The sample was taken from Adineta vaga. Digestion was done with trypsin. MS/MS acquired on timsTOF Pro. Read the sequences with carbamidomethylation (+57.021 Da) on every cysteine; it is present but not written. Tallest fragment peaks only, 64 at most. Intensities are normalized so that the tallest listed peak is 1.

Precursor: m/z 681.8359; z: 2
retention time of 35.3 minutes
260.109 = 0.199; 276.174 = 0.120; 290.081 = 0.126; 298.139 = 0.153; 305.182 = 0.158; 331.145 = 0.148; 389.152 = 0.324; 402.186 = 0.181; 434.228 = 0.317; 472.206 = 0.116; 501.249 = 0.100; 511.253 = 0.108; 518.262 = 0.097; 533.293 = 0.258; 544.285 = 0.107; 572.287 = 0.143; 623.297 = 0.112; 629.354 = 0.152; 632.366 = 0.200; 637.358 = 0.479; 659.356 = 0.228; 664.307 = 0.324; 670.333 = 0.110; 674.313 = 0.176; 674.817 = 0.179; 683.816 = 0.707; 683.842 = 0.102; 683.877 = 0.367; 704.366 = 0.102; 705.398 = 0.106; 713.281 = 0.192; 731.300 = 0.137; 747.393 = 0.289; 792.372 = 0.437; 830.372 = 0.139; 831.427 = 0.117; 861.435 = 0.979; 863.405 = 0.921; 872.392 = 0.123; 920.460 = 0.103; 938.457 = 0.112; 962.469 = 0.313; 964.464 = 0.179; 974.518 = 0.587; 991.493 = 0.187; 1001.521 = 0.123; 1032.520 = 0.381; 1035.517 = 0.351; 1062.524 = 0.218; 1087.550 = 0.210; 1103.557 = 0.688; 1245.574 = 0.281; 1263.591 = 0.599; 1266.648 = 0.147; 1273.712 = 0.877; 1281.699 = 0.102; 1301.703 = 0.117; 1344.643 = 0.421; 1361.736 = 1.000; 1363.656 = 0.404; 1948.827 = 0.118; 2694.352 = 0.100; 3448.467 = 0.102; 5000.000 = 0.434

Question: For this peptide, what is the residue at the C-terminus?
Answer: Lysine, K.

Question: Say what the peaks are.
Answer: 260.109 (b2), 305.182 (y3), 389.152 (b3), 434.228 (y4), 472.206 (internal EIND), 533.293 (y5), 623.297 (y11-H2O 2+), 632.366 (y6), 713.281 (b6-H2O), 731.300 (b6), 747.393 (y7), 830.372 (b7), 861.435 (y8), 974.518 (y9), 1103.557 (y10), 1245.574 (y11-H2O), 1263.591 (y11)

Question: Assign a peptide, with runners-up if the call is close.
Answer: VCEINDVVETGK - firm

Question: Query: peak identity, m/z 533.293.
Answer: m/z 533.293: y5, the last 5 residues (VETGK), charge 1+.

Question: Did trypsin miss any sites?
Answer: Missed sites: 0.

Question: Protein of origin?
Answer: Plus3 domain-containing protein (EDS130_LOCUS12281, A0A814D904, Adineta ricciae), residues 327 to 338 (not unique: other genes encoding it, 2).

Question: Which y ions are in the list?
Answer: y3, y4, y5, y6, y7, y8, y9, y10 and y11.